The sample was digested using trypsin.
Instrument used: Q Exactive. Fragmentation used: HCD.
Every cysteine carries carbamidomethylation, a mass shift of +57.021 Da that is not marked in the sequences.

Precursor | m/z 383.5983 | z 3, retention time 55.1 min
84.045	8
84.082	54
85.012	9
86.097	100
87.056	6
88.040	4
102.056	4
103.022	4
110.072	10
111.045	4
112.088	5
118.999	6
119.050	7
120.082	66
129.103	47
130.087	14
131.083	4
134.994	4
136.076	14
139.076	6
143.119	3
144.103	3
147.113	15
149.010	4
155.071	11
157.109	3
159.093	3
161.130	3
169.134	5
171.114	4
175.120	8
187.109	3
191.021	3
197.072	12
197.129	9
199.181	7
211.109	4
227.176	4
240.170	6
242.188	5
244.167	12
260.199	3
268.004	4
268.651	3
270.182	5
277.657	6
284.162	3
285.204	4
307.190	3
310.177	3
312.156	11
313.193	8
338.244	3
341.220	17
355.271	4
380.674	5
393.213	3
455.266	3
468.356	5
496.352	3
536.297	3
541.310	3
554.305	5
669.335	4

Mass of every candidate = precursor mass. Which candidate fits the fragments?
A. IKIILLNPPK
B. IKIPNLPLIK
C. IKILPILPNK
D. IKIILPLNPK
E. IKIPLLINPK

A. The counts of b and y ions that match are 8 for A, 4 for B, 6 for C, 6 for D and 4 for E.

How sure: 99%
Peak assignments:
86.097 immonium L/I
84.082 immonium K-NH3
129.103 y1-H2O
341.220 y3
147.113 y1
130.087 y1-NH3
244.167 y2
87.056 immonium N
468.356 b4
169.134 b3-H2O 2+
242.188 b2
355.271 b3
171.114 y3 2+
455.266 y4
338.244 b3-NH3